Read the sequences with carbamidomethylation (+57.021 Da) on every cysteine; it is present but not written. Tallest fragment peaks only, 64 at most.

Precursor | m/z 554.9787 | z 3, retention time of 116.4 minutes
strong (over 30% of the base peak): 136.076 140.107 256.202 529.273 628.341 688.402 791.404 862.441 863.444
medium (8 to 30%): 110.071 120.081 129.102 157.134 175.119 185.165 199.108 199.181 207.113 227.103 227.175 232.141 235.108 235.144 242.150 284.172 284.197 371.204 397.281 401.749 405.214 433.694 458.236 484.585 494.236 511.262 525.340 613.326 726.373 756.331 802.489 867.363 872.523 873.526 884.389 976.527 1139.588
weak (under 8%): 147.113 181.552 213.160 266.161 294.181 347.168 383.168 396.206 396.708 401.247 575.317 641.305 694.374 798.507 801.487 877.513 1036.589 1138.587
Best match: K(prop)VIQYLAYVASSHK (confidence 0.45); else (prop)-KVIQYLAYVASSHK (confidence 0.35); else something unlisted (confidence 0.20)
The fragments leave the site open.
Precursor neutral mass: 1661.914 Da
Assigned peaks (best match):
immonium H	110.071
y1-H2O	129.102
immonium Y	136.076
y1	147.113
a1	157.134
internal VI-CO	185.165
internal AY-CO	207.113
internal VI	213.160
internal AY	235.108
internal IQ	242.150
a2	256.202
y2-H2O	266.161
y2	284.172
b2	284.197
y3	371.204
internal ASSH	383.168
y7^2	396.206
b3	397.281
b6^2	401.247
internal IQY	405.214
y4	458.236
y5-H2O	511.262
b4	525.340
y5	529.273
y6	628.341
b5	688.402
y7	791.404
b6	801.487
y8	862.441
y8 isotope	863.444
b7	872.523
y10	1138.587

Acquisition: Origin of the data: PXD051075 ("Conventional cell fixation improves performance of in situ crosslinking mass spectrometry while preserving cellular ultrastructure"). Organisms in this study: Escherichia coli and Homo sapiens. The sample: strain: A549; material: cells; treatment: no fixation; dose: 1 mM labeling reagent; time: 30 min labeling; medium: Ham's F-12K with 10% FBS. Cleavage enzyme: trypsin. MS2 spectra: HCD, acquired on Orbitrap Eclipse.